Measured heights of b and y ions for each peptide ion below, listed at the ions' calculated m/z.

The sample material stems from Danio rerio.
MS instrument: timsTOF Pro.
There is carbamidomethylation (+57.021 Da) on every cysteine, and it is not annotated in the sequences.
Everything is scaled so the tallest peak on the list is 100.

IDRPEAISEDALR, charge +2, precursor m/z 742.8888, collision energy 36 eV
359.240	77	y3
385.219	100	b3
474.267	64	y4
482.272	79	b4
603.310	37	y5
611.315	17	b5
682.352	60	b6
690.342	14	y6
795.436	46	b7
803.426	17	y7
874.463	40	y8
882.468	36	b8
1003.505	13	y9
1100.558	51	y10
1126.537	19	b10

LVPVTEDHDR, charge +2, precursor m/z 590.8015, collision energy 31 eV
290.146	21	y2
310.213	11	b3
427.205	52	y3
542.232	23	y4
671.274	25	y5
772.322	100	y6
871.390	34	y7
891.457	16	b8
968.443	56	y8
1067.512	14	y9

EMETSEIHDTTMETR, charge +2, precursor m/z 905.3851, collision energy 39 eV
276.167	58	y2
390.133	13	b3
405.209	60	y3
491.181	13	b4
536.250	66	y4
637.297	88	y5
707.255	39	b6
738.345	64	y6
820.339	27	b7
853.372	57	y7
990.431	30	y8
1103.515	100	y9